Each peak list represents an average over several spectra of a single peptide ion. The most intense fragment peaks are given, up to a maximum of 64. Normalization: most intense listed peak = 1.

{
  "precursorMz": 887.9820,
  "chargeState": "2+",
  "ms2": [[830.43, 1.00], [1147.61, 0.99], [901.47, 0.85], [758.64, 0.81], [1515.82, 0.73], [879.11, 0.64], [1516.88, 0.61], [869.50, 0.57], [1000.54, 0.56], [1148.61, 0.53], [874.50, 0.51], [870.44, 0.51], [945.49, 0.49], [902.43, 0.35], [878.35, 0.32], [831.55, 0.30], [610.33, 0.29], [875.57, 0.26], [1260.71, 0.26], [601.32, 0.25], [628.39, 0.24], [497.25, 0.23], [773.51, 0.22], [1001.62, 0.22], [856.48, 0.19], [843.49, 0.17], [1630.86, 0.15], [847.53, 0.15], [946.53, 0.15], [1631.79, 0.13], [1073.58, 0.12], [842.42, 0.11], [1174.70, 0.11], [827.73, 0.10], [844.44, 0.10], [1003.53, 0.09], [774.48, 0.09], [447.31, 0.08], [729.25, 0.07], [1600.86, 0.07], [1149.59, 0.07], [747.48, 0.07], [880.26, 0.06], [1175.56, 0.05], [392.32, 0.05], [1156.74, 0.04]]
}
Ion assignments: b4-H2O+ = 497.25 | y6+ = 601.32 | b5-H2O+ = 610.33 | b5+ = 628.39 | a6+ = 747.48 | y16++ = 758.64 | y8+ = 773.51 | y8+ isotope = 774.48 | y9+ = 830.43 | y9+ isotope = 831.55 | b7-H2O+ = 856.48 | b7+ = 874.50 | b7+ isotope = 875.57 | parent-H2O++ = 879.11 | y10+ = 901.47 | y10+ isotope = 902.43 | b8+ = 945.49 | b8+ isotope = 946.53 | y11+ = 1000.54 | y11+ isotope = 1001.62 | b10+ = 1073.58 | y12+ = 1147.61 | y12+ isotope = 1148.61 | b11-H2O+ = 1156.74 | b11+ = 1174.70 | b11+ isotope = 1175.56 | y13+ = 1260.71 | y16+ = 1515.82 | y16+ isotope = 1516.88 | b16+ = 1600.86
Shortlist: {"(+144.10)-DPGTIFVAGATGQAGIR": 0.99}
PTMs: an iTRAQ 4-plex tag on the N-terminus
Molecular formula: C75[13C]3H127N22[15N]O24
Monoisotopic mass: 1773.9495 Da
Cleavages seen: 10 of 16
From protein: Protein PLASTID TRANSCRIPTIONALLY ACTIVE 16, chloroplastic (PTAC16, Q9STF2)
Order not fixed by the main ion series: P2-T4, G12-I16

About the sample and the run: The specimen is from Arabidopsis thaliana. Acquired with CID fragmentation. Expect fragment mass errors of up to 0.5 m/z.